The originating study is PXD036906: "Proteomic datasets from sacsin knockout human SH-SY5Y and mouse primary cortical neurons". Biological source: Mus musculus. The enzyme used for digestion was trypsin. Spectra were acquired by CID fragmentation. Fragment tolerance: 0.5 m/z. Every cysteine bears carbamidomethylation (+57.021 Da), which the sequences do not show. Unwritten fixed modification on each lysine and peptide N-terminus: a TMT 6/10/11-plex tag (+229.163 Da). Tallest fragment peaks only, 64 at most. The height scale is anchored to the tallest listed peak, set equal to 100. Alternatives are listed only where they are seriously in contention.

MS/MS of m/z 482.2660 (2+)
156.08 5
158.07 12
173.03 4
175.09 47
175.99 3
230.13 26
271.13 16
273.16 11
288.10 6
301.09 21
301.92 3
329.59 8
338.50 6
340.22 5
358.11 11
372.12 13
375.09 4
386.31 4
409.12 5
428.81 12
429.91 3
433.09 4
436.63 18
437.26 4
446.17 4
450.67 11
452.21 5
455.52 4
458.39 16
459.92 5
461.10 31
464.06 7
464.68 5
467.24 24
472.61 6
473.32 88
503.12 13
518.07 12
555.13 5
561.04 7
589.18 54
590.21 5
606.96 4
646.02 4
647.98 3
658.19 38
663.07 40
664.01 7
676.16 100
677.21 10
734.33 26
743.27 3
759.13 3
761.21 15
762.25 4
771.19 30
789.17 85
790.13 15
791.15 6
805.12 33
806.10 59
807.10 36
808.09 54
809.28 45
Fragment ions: 175.09 -> y1+, 271.13 -> y2-NH3+, 273.16 -> a1+, 288.10 -> y2+, 301.09 -> b1+, 358.11 -> y3-NH3+, 375.09 -> y3+, 433.09 -> a2+, 446.17 -> y4+, 461.10 -> b2+, 473.32 -> parent-H2O++, 503.12 -> y5+, 518.07 -> b3+, 589.18 -> b4+, 590.21 -> b4+ isotope, 658.19 -> b5-H2O+, 663.07 -> y6+, 664.01 -> y6+ isotope, 676.16 -> b5+, 677.21 -> b5+ isotope, 789.17 -> b6+, 790.13 -> b6+ isotope
Proposed peptide: ACGASLR
Confidence in the match: 0.99
Modified residues: only the fixed ones
Theoretical neutral mass: 962.5170 Da
Precursor mass error: +0.4 ppm
Matched intensity: 53%
Cleavages seen: 6 of 6
Protein match: Rho guanine nucleotide exchange factor 7 (Arhgef7, Q9ES28)
Protein positions: 76-82
Protein's organism: Mus musculus
Stretches of unproven order: none